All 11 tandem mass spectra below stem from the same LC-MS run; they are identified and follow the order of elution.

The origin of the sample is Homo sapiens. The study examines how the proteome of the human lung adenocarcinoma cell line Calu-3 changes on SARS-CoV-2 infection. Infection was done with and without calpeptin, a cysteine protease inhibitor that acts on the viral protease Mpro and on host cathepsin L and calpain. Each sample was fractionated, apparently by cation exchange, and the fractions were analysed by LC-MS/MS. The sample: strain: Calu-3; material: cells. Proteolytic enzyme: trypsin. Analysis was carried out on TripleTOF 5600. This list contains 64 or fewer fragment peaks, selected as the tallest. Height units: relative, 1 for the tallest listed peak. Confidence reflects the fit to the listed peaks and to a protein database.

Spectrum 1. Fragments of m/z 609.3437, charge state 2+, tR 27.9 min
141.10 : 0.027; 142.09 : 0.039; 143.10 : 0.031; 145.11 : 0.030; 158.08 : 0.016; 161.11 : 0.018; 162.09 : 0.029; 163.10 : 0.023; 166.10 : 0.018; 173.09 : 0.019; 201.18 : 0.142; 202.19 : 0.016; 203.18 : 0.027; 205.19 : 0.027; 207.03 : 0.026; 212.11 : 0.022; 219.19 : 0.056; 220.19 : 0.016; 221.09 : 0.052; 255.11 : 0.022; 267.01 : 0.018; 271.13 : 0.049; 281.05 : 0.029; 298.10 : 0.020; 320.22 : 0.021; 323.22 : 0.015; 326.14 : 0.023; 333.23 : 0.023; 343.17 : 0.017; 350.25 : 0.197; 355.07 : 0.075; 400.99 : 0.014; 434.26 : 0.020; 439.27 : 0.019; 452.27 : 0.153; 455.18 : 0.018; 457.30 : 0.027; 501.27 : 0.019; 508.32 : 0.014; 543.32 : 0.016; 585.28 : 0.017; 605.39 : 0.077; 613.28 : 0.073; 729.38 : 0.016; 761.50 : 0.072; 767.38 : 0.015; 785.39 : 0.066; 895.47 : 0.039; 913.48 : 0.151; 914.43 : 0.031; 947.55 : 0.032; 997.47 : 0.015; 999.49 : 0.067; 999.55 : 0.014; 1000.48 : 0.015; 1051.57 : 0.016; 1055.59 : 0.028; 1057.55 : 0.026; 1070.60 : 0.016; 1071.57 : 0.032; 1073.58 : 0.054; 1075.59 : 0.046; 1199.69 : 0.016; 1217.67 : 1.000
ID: [+42.0106]-VEADRPGK[+304.2054] (prob. 90%)
Formula: C45[13C]7H88N15[15N]O17; Intensity explained: 39%; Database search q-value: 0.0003
Peak labels:
271.13 b2
605.39 y3
613.28 b5
761.50 y4
767.38 b7
947.55 y6
1217.67 precursor

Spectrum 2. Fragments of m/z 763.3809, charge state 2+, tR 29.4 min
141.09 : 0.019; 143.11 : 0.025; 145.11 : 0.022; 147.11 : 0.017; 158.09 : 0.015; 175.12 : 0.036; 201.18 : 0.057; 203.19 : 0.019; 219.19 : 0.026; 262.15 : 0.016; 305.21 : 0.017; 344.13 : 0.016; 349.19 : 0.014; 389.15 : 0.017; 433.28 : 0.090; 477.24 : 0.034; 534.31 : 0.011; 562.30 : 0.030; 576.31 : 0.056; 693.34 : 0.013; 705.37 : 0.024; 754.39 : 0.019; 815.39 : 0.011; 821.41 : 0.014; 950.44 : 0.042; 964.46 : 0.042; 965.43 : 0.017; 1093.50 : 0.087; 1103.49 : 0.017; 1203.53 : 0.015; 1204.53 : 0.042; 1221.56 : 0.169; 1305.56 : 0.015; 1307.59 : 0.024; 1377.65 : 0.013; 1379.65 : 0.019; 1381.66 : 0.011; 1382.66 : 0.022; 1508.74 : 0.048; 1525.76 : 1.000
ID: [+304.2054]-QEMQEVQSSR (prob. 99%)
Formula: C54[13C]7H104N19[15N]O23S; Intensity explained: 70%; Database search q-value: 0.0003
Peak labels:
158.09 y1-NH3
175.12 y1
262.15 y2
305.21 intact tag
433.28 b1
477.24 y4
534.31 a2
562.30 b2
576.31 y5
693.34 b3
754.39 precursor-H2O^2
815.39 y7-H2O
821.41 b4
950.44 b5
964.46 y8
1093.50 y9
1525.76 precursor

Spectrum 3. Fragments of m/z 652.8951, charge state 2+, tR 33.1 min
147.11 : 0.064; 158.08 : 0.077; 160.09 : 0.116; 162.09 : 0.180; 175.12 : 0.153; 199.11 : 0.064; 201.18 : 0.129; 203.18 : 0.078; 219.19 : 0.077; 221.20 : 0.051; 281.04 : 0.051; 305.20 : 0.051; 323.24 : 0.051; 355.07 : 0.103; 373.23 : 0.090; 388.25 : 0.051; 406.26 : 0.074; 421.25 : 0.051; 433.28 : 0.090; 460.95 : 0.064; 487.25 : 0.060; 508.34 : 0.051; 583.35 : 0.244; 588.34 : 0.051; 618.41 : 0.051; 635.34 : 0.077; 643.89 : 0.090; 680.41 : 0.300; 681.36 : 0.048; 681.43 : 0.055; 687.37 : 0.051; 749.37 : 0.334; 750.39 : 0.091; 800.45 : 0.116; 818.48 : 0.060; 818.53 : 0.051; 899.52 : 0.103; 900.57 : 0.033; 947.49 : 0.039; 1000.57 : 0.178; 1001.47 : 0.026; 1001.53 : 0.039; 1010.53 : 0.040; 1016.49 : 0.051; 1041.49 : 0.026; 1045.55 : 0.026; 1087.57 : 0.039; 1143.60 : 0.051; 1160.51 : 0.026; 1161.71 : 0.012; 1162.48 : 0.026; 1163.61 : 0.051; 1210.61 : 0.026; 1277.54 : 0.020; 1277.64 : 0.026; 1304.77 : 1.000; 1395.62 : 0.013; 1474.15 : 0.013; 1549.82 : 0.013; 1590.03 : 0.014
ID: [+304.2054]-TVIVTPSQR (prob. 90%)
Formula: C50[13C]7H101N16[15N]O17; Intensity explained: 33%; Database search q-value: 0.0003
Peak labels:
175.12 y1
406.26 b1
487.25 y4
618.41 b3
643.89 precursor-H2O^2
687.37 y6
800.45 y7
818.53 b5
899.52 y8
1304.77 precursor

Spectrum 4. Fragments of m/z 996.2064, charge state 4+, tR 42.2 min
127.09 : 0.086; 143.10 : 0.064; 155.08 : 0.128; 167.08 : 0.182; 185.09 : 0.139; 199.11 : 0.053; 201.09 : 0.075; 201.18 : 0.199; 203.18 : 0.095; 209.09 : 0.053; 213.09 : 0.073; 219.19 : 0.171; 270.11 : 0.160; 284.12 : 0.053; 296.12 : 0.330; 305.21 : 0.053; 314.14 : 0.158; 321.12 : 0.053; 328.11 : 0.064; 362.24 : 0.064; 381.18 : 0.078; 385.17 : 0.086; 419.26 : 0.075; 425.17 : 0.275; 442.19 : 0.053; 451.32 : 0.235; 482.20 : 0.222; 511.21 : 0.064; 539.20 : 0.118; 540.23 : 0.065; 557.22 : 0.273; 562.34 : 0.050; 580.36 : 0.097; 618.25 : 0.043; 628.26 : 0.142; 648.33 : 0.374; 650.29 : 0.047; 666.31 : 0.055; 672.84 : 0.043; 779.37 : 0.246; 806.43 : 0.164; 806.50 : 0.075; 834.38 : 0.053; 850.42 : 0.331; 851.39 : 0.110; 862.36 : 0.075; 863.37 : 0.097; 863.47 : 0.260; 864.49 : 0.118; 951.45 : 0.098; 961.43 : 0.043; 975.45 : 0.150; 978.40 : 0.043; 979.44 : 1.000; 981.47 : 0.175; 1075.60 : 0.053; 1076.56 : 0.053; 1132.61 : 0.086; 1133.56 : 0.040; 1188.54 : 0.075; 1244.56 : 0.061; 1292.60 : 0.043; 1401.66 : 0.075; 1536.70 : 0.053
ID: [+304.2054]-GGGGDMAEPSEAGDAPPDDGPPGELGPDGPDGPEEK[+304.2054] (prob. 90%)
Formula: C152[13C]14H253N43[15N]2O66S; Intensity explained: 50%; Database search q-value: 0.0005
Peak labels:
284.12 internal-DAP
296.12 internal-EPS-H2O
305.21 intact tag
314.14 internal-EPS
362.24 b1
381.18 internal-DAPP
385.17 internal-AEPS
419.26 b2
425.17 internal-PPDD
451.32 y1
557.22 internal-PSEAGD
562.34 y2-H2O
580.36 y2
648.33 b5
672.84 y10^2
779.37 b6
863.47 y5
951.45 a8
961.43 b8-H2O
979.44 b8
1188.54 y21^2
1292.60 b11
1401.66 y11

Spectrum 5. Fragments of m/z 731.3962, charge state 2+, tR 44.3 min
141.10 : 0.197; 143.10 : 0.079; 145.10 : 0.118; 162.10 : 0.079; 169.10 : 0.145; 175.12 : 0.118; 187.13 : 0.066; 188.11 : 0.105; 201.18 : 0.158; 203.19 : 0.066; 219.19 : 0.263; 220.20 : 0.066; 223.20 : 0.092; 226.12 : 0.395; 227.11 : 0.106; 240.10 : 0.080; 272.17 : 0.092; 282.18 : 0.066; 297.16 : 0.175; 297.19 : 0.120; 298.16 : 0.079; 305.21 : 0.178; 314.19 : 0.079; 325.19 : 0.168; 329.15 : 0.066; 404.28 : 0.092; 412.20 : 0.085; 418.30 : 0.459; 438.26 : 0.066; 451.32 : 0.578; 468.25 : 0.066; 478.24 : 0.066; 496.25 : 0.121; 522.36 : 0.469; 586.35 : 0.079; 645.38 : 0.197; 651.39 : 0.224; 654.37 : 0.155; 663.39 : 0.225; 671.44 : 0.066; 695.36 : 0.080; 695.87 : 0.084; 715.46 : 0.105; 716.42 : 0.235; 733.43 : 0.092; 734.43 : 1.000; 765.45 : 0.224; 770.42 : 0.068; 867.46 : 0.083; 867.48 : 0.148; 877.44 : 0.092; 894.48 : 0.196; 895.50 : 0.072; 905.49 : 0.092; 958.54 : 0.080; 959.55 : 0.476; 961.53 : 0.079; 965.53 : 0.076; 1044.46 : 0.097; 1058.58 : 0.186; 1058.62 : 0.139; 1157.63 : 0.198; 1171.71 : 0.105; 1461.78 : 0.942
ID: [+304.2054]-IC[+45.9877]LQPPPTSR (prob. 90%)
Formula: C56[13C]7H108N17[15N]O17S2; Intensity explained: 17%; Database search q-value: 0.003
Peak labels:
175.12 y1
418.30 b1
654.37 y6
895.50 y8
905.49 b5
1461.78 precursor
Another precursor seems to contribute: [+304.2054]-LGSTAPQVLSTSSPAQQAENEAK[+304.2054] (4+, m/z 731.40): y1 451.32, y2 522.36, b7 959.55, y6 965.53, b8 1058.62, b9 1171.71

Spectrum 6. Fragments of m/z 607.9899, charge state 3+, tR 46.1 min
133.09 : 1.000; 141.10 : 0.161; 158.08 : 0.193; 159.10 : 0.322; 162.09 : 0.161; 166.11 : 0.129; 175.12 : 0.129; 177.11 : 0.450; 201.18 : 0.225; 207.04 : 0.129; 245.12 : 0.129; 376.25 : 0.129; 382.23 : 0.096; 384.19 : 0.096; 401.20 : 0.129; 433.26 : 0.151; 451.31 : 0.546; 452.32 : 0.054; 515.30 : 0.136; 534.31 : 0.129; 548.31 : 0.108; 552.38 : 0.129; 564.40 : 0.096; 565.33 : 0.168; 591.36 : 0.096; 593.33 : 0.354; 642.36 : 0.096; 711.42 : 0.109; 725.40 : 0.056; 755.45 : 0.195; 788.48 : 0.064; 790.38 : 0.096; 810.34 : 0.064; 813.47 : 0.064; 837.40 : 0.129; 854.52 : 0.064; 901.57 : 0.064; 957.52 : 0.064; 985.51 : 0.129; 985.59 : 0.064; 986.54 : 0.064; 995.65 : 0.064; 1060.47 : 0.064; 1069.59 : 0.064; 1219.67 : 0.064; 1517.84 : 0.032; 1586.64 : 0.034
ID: [+304.2054]-SSNPM[+15.9949]MVLQLPER (prob. 90%); or [+304.2054]-SSNPMM[+15.9949]VLQLPER (prob. 5%)
The peaks do not settle the modification site.
Formula: C70[13C]7H132N21[15N]O24S2; Intensity explained: 17%; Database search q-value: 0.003
Peak labels for the first candidate:
175.12 y1
384.19 y3-NH3
565.33 a3
593.33 b3
642.36 y5
755.45 y6
837.40 b5
854.52 y7

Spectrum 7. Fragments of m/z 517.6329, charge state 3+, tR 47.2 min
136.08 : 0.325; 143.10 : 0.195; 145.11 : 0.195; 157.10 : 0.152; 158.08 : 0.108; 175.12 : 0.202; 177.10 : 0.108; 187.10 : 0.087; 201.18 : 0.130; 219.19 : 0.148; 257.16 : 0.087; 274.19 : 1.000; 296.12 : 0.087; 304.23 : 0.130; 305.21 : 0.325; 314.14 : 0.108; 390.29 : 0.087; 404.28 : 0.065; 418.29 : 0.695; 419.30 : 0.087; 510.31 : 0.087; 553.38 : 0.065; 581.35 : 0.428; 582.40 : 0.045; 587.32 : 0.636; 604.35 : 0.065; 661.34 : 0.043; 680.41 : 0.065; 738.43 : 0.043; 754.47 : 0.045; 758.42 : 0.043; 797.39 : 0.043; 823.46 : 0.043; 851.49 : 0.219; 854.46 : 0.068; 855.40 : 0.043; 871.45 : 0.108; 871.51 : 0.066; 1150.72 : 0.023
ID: [+304.2054]-IYVGNLPTDVR (prob. 99%)
Formula: C63[13C]7H115N18[15N]O20; Intensity explained: 57%; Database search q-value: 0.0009
Peak labels:
136.08 imm(Y)
175.12 y1
257.16 y2-NH3
274.19 y2
305.21 intact tag
314.14 internal-PTD
418.29 b1
587.32 y5
851.49 b5
871.45 y8

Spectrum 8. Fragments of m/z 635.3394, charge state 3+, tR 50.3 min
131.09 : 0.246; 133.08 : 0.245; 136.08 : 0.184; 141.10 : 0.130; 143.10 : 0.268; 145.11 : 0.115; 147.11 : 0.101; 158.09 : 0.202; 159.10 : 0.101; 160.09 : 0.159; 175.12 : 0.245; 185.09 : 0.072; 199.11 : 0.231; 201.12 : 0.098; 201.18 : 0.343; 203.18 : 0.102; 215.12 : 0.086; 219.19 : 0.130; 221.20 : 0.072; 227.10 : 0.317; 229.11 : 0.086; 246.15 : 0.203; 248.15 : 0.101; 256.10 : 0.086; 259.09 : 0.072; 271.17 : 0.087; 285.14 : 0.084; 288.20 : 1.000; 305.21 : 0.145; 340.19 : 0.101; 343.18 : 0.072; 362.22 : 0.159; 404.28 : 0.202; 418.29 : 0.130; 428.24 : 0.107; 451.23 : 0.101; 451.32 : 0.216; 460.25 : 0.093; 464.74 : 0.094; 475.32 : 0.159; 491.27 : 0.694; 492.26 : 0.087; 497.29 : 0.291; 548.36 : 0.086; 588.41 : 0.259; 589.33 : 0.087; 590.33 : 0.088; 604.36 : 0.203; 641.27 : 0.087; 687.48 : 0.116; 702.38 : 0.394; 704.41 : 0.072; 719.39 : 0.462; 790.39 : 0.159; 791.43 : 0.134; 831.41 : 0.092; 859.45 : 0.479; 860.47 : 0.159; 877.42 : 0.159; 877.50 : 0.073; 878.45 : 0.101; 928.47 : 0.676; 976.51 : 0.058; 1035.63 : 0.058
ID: [+304.2054]-GEIDASVPELEGDLR (prob. 90%)
Formula: C74[13C]7H134N21[15N]O30; Intensity explained: 45%; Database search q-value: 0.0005
Peak labels:
158.09 y1-NH3
175.12 y1
227.10 internal-PE
288.20 y2
340.19 internal-PEL
343.18 y6-NH3^2
460.25 y4
464.74 y8^2
491.27 b2
604.36 b3
641.27 internal-PELEGD
702.38 y6
719.39 b4
831.41 y7
859.45 b6-H2O
928.47 y8
976.51 b7

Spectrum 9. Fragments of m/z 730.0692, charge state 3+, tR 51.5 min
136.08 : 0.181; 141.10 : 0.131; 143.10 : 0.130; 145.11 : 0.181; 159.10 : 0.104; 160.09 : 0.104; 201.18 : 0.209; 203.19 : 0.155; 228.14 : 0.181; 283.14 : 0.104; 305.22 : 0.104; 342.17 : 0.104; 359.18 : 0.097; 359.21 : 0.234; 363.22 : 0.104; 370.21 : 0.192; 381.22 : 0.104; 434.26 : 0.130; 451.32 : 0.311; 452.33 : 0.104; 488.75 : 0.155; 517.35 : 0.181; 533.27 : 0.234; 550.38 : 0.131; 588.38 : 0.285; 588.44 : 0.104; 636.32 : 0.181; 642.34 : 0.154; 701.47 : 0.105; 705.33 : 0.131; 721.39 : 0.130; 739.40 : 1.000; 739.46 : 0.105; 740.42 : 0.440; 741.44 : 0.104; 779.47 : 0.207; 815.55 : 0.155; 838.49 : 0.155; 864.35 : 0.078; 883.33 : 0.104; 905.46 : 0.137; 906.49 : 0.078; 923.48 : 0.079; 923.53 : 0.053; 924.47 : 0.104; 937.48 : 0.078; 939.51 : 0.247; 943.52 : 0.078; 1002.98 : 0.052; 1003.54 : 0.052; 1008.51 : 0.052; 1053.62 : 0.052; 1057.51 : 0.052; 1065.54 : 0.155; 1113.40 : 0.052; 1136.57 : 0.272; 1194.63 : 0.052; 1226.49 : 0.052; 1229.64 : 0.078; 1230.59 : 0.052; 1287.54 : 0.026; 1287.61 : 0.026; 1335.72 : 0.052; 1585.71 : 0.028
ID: [+304.2054]-EMASLSAAAITVPPSVPSR (prob. 90%)
Formula: C88[13C]7H162N25[15N]O30S; Intensity explained: 32%; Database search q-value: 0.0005
Peak labels:
370.21 y7^2
636.32 b3
642.34 y6
705.33 b4-H2O
721.39 y7-H2O
739.40 y7
838.49 y8
905.46 b6-H2O
923.48 b6
939.51 y9
1065.54 b8
1136.57 b9
1335.72 y14-NH3

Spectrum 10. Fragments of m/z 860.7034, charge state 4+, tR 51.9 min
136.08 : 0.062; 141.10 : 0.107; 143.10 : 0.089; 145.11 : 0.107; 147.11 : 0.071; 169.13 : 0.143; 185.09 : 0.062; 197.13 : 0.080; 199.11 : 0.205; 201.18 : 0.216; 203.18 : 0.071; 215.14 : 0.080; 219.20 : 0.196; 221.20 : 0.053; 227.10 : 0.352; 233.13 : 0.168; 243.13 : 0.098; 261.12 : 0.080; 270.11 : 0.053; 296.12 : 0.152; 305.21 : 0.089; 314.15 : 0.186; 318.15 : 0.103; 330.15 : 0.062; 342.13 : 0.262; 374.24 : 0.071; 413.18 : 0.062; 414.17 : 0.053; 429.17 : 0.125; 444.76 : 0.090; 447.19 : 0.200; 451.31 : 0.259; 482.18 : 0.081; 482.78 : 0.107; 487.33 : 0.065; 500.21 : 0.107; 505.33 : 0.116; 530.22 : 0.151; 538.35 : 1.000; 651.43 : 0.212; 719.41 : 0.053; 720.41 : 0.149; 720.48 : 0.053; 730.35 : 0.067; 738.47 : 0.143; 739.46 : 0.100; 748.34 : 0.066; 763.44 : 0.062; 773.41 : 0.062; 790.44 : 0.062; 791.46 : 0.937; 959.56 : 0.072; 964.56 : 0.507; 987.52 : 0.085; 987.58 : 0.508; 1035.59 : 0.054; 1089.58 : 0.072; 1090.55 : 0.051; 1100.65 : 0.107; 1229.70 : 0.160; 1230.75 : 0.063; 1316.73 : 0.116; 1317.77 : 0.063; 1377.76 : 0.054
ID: [+304.2054]-SLGTGAPVIESPYGETISPEDAPESISK[+304.2054] (prob. 90%)
Formula: C137[13C]14H243N35[15N]2O53; Intensity explained: 56%; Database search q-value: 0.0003
Peak labels:
136.08 imm(Y)
169.13 internal-PV-CO
197.13 internal-PV
261.12 internal-PY
305.21 intact tag
342.13 internal-PED
447.19 internal-PYGE
451.31 y1
482.78 y6^2
487.33 b2-H2O
505.33 b2
538.35 y2
651.43 y3
720.41 b5
738.47 y4
791.46 b6
964.56 y6
987.58 b8
1035.59 y7
1100.65 b9
1229.70 b10
1316.73 b11

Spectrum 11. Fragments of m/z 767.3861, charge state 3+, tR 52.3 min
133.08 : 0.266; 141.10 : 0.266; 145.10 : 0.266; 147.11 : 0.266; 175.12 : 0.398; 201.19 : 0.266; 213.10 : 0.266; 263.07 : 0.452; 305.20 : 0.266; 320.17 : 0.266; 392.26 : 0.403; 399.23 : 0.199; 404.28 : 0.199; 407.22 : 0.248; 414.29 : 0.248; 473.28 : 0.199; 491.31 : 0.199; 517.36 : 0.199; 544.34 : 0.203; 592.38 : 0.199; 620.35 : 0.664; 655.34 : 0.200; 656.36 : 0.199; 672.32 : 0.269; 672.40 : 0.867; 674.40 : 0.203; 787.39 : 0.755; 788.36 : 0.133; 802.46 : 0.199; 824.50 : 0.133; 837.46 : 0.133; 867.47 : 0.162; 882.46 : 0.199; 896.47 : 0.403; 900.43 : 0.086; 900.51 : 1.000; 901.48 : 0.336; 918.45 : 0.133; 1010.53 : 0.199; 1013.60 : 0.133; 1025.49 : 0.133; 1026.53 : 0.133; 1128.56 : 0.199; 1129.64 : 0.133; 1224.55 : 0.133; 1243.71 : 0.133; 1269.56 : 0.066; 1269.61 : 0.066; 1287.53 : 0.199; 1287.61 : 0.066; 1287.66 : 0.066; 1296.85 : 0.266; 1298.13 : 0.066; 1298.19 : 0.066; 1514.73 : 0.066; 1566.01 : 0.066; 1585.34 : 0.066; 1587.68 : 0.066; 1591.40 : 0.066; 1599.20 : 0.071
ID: [+304.2054]-SVEFEEM[+15.9949]DILDQGALQR (prob. 90%)
Formula: C91[13C]7H158N25[15N]O35S; Intensity explained: 20%; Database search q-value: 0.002
Peak labels:
399.23 y3-NH3
491.31 b2
620.35 b3
655.34 y6-NH3
787.39 y7
882.46 y8-H2O
896.47 b5
1025.49 b6
1269.56 b8-H2O